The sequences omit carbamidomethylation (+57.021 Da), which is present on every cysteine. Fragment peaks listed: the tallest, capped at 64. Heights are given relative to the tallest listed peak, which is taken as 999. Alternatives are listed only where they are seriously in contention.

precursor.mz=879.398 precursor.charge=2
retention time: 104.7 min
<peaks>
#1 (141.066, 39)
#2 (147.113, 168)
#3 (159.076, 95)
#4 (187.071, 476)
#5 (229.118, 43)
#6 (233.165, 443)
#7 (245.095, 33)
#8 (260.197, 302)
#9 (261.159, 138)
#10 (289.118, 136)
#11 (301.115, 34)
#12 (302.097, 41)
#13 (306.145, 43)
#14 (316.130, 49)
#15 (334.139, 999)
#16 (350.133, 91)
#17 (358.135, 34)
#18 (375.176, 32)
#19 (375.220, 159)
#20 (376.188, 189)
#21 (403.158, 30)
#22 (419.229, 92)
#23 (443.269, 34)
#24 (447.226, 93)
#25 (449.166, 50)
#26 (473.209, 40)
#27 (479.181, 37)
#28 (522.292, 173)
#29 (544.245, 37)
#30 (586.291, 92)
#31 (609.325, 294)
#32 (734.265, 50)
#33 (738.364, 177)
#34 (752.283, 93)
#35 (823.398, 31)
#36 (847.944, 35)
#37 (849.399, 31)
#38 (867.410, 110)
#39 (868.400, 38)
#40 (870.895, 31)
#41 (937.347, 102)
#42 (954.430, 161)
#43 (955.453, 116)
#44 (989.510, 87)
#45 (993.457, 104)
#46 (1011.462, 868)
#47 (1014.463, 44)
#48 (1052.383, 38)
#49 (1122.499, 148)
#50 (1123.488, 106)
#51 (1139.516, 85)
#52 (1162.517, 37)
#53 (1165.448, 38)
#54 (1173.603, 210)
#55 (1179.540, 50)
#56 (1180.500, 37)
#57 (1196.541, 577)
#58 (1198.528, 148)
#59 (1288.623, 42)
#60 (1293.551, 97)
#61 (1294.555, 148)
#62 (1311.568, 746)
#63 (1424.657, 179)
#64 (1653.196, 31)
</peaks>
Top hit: GEFIDGQGSEESFDIK
Reliability: confident
Elemental formula: C76H112N18O30
Monoisotopic mass: 1756.7792 Da
Bonds covered: 14 of 15
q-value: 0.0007
Protein: Phosphomannomutase (B9G79_00085, A0A1Z3N3L9)
Location: 137-152
Species: Bdellovibrio bacteriovorus
Measured neutral mass: 1756.781 Da
Order taken from the database: G1-E2
Identified fragments: 147.113 y1; 159.076 a2; 187.071 b2; 229.118 internal ID; 233.165 internal FI-CO; 260.197 y2; 261.159 internal FI; 301.115 internal DGQ; 306.145 a3; 316.130 b3-H2O; 334.139 b3; 350.133 internal SFD; 358.135 internal DGQG; 375.220 y3; 376.188 internal FID; 419.229 a4; 447.226 b4; 522.292 y4; 544.245 b5-H2O; 609.325 y5; 738.364 y6; 849.399 y7-H2O; 867.410 y7; 954.430 y8; 993.457 y9-H2O; 1011.462 y9; 1122.499 y10-NH3; 1139.516 y10; 1196.541 y11; 1293.551 y12-H2O; 1294.555 y12-NH3; 1311.568 y12; 1424.657 y13

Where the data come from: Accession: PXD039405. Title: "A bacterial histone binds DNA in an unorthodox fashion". Recorded for this sample: organism: Bdellovibrio bacteriovorus; material: cells; extract: whole cell extract; method: Q Exactive, HCD, 120 min gradient. Peptides were produced with trypsin as the protease. Spectra were acquired by HCD fragmentation.